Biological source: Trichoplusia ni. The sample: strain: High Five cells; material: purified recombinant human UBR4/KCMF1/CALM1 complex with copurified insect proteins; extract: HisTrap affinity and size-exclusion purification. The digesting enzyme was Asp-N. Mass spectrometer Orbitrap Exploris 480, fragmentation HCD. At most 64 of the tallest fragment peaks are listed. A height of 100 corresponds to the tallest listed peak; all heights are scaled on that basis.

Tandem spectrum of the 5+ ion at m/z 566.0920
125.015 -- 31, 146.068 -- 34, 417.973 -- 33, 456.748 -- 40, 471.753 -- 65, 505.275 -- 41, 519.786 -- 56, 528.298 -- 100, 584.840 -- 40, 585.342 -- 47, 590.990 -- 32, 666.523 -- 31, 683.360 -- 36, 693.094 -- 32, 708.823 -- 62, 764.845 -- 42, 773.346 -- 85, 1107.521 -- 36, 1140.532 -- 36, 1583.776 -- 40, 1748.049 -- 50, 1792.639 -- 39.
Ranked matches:
  DARLKETQILLEEEMDHIERETK	strong
Elemental formula: C119H200N34O43S; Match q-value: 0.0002; Protein match: Uncharacterized protein LOC113502290 isoform X1 (LOC113502290, A0A7E5WHH4); Protein positions: 1291-1313; Taxon: Trichoplusia ni; Measured neutral mass: 2825.424 Da; Order not shown by the fragments: D1-Q8, E13-D16, H17-K23
Explained peaks:
* 528.30 = b9^2
* 773.35 = y12^2
* 471.75 = b8^2
* 708.82 = y11^2
* 519.79 = b9-17^2
* 585.34 = b10^2 isotope
* 456.75 = y7^2
* 584.84 = b10^2